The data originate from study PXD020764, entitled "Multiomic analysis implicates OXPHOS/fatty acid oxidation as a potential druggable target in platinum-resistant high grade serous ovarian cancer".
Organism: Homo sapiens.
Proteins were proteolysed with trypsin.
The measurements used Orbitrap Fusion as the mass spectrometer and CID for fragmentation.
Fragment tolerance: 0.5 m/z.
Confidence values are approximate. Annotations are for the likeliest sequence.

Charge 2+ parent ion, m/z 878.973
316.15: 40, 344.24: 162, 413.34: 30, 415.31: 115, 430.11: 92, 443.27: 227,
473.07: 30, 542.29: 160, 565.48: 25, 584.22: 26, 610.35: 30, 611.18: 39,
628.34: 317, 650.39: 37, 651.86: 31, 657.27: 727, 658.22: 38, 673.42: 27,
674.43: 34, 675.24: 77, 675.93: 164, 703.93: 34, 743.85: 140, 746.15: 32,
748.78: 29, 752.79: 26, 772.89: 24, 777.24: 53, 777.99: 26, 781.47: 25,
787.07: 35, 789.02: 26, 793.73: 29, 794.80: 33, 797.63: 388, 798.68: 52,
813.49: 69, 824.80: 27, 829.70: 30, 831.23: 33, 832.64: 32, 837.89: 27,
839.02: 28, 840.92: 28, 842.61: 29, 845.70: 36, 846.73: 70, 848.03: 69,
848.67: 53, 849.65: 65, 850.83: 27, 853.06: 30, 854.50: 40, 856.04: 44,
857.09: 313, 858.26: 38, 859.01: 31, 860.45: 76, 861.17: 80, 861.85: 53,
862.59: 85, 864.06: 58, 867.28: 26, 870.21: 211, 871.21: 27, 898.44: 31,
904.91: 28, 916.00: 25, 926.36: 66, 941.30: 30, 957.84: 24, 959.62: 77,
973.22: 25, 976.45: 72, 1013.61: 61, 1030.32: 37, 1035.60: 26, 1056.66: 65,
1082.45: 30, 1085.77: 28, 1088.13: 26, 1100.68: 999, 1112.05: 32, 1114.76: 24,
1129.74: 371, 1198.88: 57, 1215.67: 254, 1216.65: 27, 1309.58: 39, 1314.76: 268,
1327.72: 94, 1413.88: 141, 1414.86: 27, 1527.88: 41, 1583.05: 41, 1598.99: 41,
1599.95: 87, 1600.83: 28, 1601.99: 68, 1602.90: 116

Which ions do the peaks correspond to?
- y10, 1100.68
- b4, 657.27
- b8, 1129.74
- y6, 628.34
- y12, 1314.76
- y11, 1215.67
- b2, 443.27
- precursor-18^2, 870.21
- b1, 344.24
- b3, 542.29
- y13, 1413.88
- a2, 415.31
- b10, 1327.72
- y4, 430.11
- b7, 959.62
- b6-18, 813.49
- y9, 1013.61
- b13, 1583.05
- b4 M+1, 658.22
- y6-18, 610.35
- y11 M+1, 1216.65
- y13 M+1, 1414.86
- y7-17, 781.47

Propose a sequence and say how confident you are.
[TMT6plex]-NVVDSSQK[Acetyl]PTPSAR (firm, 99%)